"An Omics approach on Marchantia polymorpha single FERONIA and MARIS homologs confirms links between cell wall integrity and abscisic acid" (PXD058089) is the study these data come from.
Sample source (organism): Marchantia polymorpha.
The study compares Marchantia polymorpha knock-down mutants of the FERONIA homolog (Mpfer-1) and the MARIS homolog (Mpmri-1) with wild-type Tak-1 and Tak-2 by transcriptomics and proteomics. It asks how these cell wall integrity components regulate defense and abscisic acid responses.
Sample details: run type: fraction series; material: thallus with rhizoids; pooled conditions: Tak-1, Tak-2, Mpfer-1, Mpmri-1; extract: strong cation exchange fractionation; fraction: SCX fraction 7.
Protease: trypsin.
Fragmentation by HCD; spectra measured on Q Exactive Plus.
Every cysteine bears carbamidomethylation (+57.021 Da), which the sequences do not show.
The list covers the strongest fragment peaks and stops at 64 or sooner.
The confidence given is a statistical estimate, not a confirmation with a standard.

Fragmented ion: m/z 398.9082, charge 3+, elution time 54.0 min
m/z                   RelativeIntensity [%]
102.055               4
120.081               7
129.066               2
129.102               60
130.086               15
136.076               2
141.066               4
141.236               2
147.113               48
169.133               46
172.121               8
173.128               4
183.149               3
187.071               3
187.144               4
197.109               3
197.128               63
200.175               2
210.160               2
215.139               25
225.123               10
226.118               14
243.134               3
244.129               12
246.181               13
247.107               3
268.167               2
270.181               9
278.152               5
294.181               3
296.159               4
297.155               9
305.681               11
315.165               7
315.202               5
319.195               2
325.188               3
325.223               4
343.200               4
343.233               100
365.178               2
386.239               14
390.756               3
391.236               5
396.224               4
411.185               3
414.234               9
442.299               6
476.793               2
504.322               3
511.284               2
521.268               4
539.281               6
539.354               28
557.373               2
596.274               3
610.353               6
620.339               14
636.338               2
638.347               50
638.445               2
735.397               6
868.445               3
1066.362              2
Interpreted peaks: 147.113 (y1), 246.181 (y2), 343.233 (y3), 172.121 (y3++), 442.299 (y4), 539.354 (y5), 270.181 (y5++), 476.793 (y9++), 243.134 (b2), 129.102 (y1-H2O), 130.086 (y1-NH3), 325.223 (y3-H2O), 225.123 (b2-H2O), 296.159 (b3-H2O), 411.185 (b4-H2O), 539.281 (b5-H2O), 638.347 (b6-H2O), 735.397 (b7-H2O), 102.055 (a1), 215.139 (a2), 169.133 (internal VP-CO), 187.071 (internal AD), 197.128 (internal VP), 244.129 (internal DK), 294.181 (internal PVP), 315.165 (internal ADK), 343.200 (internal DKV), 414.234 (internal ADKV)
Suggested sequence: ELADKVPVPVK (prob. 0.99)
Modifications: none | Bond coverage: 6 of 10 | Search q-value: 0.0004 | Protein match: Uncharacterized protein (AXG93_1409s1230, A0A176WKT2) | Residues the ladder does not order: E1-L2, A3-V6